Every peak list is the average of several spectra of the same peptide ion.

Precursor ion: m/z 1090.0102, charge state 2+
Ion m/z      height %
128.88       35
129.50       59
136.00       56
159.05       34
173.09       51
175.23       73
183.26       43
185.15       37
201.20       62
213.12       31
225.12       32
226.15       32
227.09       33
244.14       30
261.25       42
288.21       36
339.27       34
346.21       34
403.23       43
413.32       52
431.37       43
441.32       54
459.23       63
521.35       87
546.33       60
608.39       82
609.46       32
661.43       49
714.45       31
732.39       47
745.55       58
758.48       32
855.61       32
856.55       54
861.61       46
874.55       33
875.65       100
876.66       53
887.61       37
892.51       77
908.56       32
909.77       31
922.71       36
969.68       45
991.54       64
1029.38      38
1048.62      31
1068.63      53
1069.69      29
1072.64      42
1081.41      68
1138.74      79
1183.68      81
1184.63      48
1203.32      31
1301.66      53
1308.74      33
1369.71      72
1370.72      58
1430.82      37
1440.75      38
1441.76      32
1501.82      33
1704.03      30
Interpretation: QFSISDAEYFVFHSPYNK
Est. probability: 0.99
Other contenders: none in contention
Modifications: none
Monoisotopic mass: 2178.0058 Da
Cleavages seen: 11 of 17
Residues whose order the peaks leave open: Q1-I4, S5-D6, P15-Y16, N17-K18
Peak annotations: 136.00: immonium Y | 244.14: y2-NH3 | 261.25: y2 | 346.21: b3-NH3 | 521.35: y4 | 546.33: b5-NH3 | 608.39: y5 | 609.46: y5 M+1 | 732.39: b7-NH3 | 745.55: y6 | 892.51: y7 | 991.54: y8 | 1081.41: precursor-H2O 2+ | 1138.74: y9 | 1301.66: y10 | 1430.82: y11 | 1501.82: y12 | 1704.03: y14

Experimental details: The origin of the sample is Zea mays. MS2 fragmentation method: HCD. Fragment m/z values are accurate only to about 0.5.